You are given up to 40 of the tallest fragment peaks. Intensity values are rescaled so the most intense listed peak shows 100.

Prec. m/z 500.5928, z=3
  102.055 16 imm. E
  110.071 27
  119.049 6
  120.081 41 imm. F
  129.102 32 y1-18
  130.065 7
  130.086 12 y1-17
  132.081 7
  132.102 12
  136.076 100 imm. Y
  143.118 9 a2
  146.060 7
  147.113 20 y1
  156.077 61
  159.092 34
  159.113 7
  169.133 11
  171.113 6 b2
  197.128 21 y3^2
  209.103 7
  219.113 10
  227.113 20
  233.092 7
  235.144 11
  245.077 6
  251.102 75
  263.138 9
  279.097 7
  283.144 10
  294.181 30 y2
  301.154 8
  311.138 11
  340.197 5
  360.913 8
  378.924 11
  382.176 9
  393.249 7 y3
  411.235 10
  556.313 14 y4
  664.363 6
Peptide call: LGLTEEDSVYVFK
Confidence: 90%
Next best: -
Modifications: none
Theoretical neutral mass: 1498.7555 Da
Precursor error: +0.7 ppm
Share of listed intensity explained: 43%
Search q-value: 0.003
Species: Mus musculus
Neutral mass: 1498.757 Da
Stretches of unproven order: L1-G2, L3-V9

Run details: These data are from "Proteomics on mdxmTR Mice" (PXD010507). Organism: Mus musculus. Recorded for this sample: strain: mdxmTR; material: skeletal muscle. Digestion: trypsin. The spectra were recorded on Q Exactive.